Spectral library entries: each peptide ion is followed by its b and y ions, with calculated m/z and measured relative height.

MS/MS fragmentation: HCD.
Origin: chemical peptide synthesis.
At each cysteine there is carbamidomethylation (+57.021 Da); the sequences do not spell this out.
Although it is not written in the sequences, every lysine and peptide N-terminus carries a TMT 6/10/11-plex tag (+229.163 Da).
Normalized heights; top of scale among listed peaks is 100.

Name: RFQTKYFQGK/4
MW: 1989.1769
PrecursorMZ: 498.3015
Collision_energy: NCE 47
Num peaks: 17
193.639 13 b1^2+
267.173 3 b2^2+
373.906 2 b5^3+
376.276 52 y1
381.727 3 b4^2+
386.271 21 b1
428.261 3 b6^3+
433.297 100 y2
533.340 27 b2
560.356 17 b5^2+
561.356 45 y3
641.887 7 b6^2+
661.398 4 b3
708.424 23 y4
715.421 4 b7^2+
762.446 21 b4
871.488 9 y5

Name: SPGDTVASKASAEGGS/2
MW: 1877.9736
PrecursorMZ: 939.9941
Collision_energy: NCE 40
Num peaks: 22
317.202 100 b1
471.276 4 b3
586.303 65 b4
651.377 18 b9^2+
686.895 11 b10^2+
687.351 16 b5
730.411 18 b11^2+
765.930 7 b12^2+
786.419 13 b6
830.451 11 b13^2+
857.457 12 b7
858.962 4 b14^2+
887.473 3 b15^2+
935.500 9 y8
944.489 5 b8
1022.532 13 y9
1093.569 13 y10
1192.637 3 y11
1293.685 7 y12
1408.712 2 y13
1465.733 1 y14
1562.786 5 y15

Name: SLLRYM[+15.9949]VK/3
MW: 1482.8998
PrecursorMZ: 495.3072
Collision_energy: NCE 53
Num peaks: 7
317.202 94 b1
350.239 11 b4^2+
376.276 40 y1
430.286 100 b2
475.344 15 y2
543.370 38 b3
1108.639 3 b7

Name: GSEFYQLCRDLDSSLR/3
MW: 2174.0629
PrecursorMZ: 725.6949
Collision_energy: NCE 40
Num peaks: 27
175.119 86 y1
287.192 9 b1
288.203 7 y2
374.224 9 b2
375.235 6 y3
462.267 100 y4
481.257 2 y8^2+
503.266 60 b3
561.272 3 y9^2+
577.294 11 y5
617.814 2 y10^2+
650.335 82 b4
690.378 29 y6
743.353 19 b10^2+
763.375 1 y12^2+
799.895 4 b11^2+
805.405 19 y7
813.398 35 b5
836.909 6 y13^2+
857.409 43 b12^2+
900.925 7 b13^2+
901.431 11 y14^2+
941.457 29 b6
944.947 9 y15^2+
1054.541 8 b7
1214.571 3 b8
1485.699 2 b10

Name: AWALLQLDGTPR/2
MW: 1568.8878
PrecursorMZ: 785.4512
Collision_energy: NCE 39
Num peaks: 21
175.119 15 y1
272.172 23 y2
301.207 57 b1
373.219 2 y3
430.241 100 y4
487.287 39 b2
545.268 5 y5
558.324 60 b3
658.352 5 y6
671.408 61 b4
784.492 29 b5
786.410 7 y7
899.495 10 y8
912.550 18 b6
1012.579 9 y9
1025.635 3 b7
1083.616 13 y10
1140.661 8 b8
1197.683 2 b9
1269.695 13 y11
1298.731 1 b10

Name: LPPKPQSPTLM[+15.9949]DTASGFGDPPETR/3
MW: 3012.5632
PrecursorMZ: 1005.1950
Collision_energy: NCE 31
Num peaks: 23
175.119 1 y1
276.167 5 y2
343.254 23 b1
447.812 3 b4^2+
560.368 2 b6^2+
599.315 100 y5
603.884 4 b7^2+
702.934 2 b9^2+
759.476 3 b10^2+
832.994 1 b11^2+
890.508 4 b12^2+
894.618 3 b4
941.031 2 b13^2+
975.453 1 y9
976.550 2 b14^2+
1020.066 2 b15^2+
1122.111 1 b17^2+
1133.522 1 y11
1206.761 2 b7
1208.135 33 b19^2+
1234.570 3 y12
1305.188 4 b21^2+
1336.165 7 y23^2+

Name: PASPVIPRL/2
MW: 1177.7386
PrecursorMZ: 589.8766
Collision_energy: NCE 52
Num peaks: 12
132.102 2 y1
288.203 3 y2
385.256 34 y3
398.260 38 b2
485.292 100 b3
498.340 4 y4
582.345 6 b4
681.413 24 b5
694.461 5 y6
781.493 2 y7
794.497 2 b6
852.530 2 y8

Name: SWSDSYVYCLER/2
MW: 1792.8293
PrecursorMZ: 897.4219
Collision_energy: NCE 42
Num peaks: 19
175.119 100 y1
304.162 10 y2
317.202 64 b1
417.246 10 y3
503.282 15 b2
577.276 11 y4
590.314 12 b3
705.341 67 b4
740.340 11 y5
792.373 58 b5
839.408 6 y6
955.436 45 b6
1002.471 5 y7
1054.504 17 b7
1089.503 37 y8
1204.530 4 y9
1217.568 3 b8
1291.562 6 y10
1477.642 2 y11

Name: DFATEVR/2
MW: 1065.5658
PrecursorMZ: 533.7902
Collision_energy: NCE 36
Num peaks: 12
175.119 45 y1
274.187 100 y2
345.197 22 b1
403.230 2 y3
492.266 13 b2
504.278 3 y4
563.303 24 b3
575.315 6 y5
664.350 26 b4
722.383 33 y6
793.393 71 b5
892.461 9 b6

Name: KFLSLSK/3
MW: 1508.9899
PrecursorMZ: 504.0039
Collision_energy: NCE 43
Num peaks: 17
294.218 95 b1^2+
367.752 94 b2^2+
376.276 53 y1
424.294 66 b3^2+
463.308 100 y2
467.810 84 b4^2+
524.352 17 b5^2+
567.868 13 b6^2+
576.392 45 y3
587.428 24 b1
663.424 73 y4
734.497 13 b2
776.508 26 y5
847.581 10 b3
923.576 24 y6
934.613 12 b4
1047.697 4 b5

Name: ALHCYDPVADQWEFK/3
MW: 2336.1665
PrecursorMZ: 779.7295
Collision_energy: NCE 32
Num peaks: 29
262.176 2 y2^2+
276.179 5 b3^2+
301.207 10 b1
356.194 16 b4^2+
376.276 44 y1
414.291 15 b2
437.726 4 b5^2+
495.239 100 b6^2+
523.344 52 y2
543.766 20 b7^2+
551.350 22 b3
593.300 17 b8^2+
628.818 4 b9^2+
652.387 49 y3
674.859 4 y9^2+
686.332 13 b10^2+
711.381 8 b4
750.361 7 b11^2+
838.466 34 y4
874.444 12 b5
966.525 11 y5
989.471 40 b6
1081.552 14 y6
1152.589 16 y7
1185.592 5 b8
1256.630 2 b9
1348.710 4 y9
1371.656 4 b10
1499.715 2 b11